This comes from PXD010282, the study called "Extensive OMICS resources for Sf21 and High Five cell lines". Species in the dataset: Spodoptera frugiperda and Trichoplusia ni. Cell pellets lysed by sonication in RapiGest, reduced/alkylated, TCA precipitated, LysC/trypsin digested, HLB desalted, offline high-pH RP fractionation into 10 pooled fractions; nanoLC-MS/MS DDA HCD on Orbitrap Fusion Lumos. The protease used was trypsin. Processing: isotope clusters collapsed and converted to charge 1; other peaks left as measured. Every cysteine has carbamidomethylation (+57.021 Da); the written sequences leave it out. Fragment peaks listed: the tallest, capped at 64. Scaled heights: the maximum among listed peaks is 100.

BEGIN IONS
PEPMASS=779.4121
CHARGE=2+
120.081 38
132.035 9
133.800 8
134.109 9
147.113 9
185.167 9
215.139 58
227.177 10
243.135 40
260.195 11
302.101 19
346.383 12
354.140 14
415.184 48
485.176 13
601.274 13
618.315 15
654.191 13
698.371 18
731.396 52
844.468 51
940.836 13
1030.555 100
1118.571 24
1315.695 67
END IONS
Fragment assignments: 147.113: y1 +K | 260.195: y2 +I | 618.315: y5 +NDE | 731.396: y6 +L | 1030.555: y8 +WL | 1315.695: y11 +GDI | 243.135: b2 +IE | 415.184: b4 +GD | 215.139: a2 | 227.177: LL internal | 302.101: EGD internal
Peptide candidates:
1. IEGDIWLLNDEIK 0.99
Modifications: none | Elemental formula: C71H112N16O23 | Share of listed intensity explained: 64% | Backbone bonds with an ion: 7 of 12 | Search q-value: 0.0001 | Neutral mass: 1556.810 Da | Residues whose order the peaks leave open: I1-E2, G3-D4, W6-L7, N9-E11